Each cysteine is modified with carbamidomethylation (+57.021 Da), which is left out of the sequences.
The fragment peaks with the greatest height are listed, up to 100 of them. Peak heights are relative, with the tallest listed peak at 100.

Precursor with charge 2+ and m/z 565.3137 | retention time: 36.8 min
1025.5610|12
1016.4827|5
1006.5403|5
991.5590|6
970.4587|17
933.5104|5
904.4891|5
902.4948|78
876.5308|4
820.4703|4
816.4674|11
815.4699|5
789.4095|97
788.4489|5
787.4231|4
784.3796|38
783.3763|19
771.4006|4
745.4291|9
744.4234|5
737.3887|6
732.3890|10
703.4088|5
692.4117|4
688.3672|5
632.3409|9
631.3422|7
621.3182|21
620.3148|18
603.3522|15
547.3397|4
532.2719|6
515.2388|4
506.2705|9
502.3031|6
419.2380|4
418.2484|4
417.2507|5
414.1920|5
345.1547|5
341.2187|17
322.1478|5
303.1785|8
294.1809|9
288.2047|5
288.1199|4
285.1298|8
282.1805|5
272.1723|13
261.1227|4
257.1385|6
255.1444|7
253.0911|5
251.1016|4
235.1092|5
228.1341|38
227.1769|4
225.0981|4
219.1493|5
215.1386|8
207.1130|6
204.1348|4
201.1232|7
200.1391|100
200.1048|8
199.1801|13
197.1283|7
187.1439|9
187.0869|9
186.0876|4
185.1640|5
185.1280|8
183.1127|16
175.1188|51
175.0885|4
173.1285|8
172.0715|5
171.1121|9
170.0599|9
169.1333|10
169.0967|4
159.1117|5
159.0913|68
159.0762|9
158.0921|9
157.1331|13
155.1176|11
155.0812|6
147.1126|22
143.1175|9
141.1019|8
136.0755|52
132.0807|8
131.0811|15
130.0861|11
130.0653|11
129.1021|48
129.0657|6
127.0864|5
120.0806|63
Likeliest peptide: NLLGETLVDR
Confidence in the match: confident
Competing matches: n/a
Modifications: none
Share of listed intensity explained: 32%
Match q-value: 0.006
Order taken from the database: N1-L2, L7-D9
Annotated peaks: 158.0921 is y1-NH3+, 175.1188 is y1+, 200.1391 is a2+, 228.1341 is b2+, 288.1199 is GET internal, 341.2187 is b3+, 502.3031 is y4+, 603.3522 is y5+, 732.3890 is y6+, 771.4006 is y7-H2O+, 789.4095 is y7+, 902.4948 is y8+

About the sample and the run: The digestion used trypsin. Fragment spectra were generated by HCD and measured on Q Exactive HF.